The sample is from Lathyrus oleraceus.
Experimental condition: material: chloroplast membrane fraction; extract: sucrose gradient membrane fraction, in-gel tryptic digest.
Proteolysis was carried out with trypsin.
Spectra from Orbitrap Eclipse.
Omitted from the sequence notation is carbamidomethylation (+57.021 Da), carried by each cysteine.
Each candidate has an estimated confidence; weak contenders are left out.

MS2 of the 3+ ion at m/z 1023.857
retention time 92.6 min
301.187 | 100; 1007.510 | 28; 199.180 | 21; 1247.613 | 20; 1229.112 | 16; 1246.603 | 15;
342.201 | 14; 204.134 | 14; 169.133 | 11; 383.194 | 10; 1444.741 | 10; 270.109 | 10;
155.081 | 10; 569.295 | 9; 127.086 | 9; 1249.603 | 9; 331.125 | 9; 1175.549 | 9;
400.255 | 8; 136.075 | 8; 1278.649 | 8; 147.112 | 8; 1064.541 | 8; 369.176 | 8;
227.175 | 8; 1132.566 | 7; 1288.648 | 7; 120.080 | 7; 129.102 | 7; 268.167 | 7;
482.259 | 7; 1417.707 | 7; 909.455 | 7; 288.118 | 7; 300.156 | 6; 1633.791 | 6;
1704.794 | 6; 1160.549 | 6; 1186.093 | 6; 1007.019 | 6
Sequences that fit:
1. ILDATVSENLPVLATDEKYN[+0.9840]EAIYSTAK, probability 0.80
Measured neutral mass: 3068.549 Da
What each peak is: 301.187 y3-H2O | 1007.510 y18++ | 199.180 a2 | 1229.112 y22++ | 342.201 b3 | 270.109 DAT-H2O internal | 569.295 y5 | 331.125 SEN internal | 136.075 imm. Y | 1278.649 y23++ | 147.112 y1 | 227.175 b2 | 1288.648 y11 | 129.102 y1-H2O | 1417.707 y12 | 909.455 y16++ | 288.118 DAT internal | 300.156 LDA internal | 1633.791 y14 | 1704.794 y15 | 1160.549 y10 | 1186.093 b22-NH3++